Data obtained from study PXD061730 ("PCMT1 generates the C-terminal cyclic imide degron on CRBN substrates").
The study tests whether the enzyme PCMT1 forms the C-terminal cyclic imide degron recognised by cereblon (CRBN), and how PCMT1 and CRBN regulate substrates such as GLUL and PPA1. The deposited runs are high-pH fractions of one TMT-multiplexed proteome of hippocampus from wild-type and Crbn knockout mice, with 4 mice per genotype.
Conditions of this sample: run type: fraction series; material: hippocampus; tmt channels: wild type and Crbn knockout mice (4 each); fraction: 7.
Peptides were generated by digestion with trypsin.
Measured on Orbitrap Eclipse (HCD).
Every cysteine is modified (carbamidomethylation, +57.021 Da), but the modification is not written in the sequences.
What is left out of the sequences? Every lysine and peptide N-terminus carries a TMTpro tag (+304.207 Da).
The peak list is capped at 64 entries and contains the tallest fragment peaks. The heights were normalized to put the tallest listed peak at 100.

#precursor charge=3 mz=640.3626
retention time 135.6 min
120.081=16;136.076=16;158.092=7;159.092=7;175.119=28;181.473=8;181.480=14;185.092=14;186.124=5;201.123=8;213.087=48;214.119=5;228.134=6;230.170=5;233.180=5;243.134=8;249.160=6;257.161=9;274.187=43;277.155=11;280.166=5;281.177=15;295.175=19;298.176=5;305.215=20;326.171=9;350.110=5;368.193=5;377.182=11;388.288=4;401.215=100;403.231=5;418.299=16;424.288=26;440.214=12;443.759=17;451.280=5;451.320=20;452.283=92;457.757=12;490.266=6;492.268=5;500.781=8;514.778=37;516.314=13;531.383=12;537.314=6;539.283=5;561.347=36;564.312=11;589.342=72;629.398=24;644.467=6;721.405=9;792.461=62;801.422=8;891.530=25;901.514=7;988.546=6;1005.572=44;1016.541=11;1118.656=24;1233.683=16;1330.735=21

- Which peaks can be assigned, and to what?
  m/z 175.119: y1 +R
m/z 274.187: y2 +V
m/z 403.231: y3 +E
m/z 516.314: y4 +I
m/z 629.398: y5 +I
m/z 792.461: y6 +Y
m/z 891.530: y7 +V
m/z 1005.572: y8 +N
m/z 1118.656: y9 +I
m/z 1233.683: y10 +D
m/z 1330.735: y11 +P
m/z 452.283: b1 +F
m/z 589.342: b2 +H
m/z 295.175: b2++
m/z 801.422: b4 +PD
m/z 401.215: b4++
m/z 457.757: b5++ +I
m/z 514.778: b6++ +N
m/z 564.312: b7++ +V
m/z 158.092: y1-NH3
m/z 257.161: y2-NH3
m/z 988.546: y8-NH3
m/z 424.288: a1
m/z 561.347: a2
m/z 185.092: internal PD-CO
m/z 186.124: internal NV-CO
m/z 213.087: internal PD
m/z 214.119: internal NV
m/z 228.134: internal IN
m/z 243.134: internal IE
m/z 249.160: internal YI-CO
m/z 277.155: internal YI
m/z 326.171: internal PDI
m/z 377.182: internal NVY
m/z 440.214: internal PDIN
m/z 490.266: internal INVY
m/z 539.283: internal PDINV
m/z 120.081: imm. F
m/z 136.076: imm. Y
m/z 305.215: intact tag

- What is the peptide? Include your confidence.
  {"FHPDINVYIIEVR": "very strong"}

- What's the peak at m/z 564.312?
  m/z 564.312 represents b7++, namely the first 7 residues (FHPDINV), charge 2+.

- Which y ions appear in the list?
  y1, y2, y3, y4, y5, y6, y7, y8, y9, y10 and y11.

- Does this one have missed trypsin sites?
  There are none.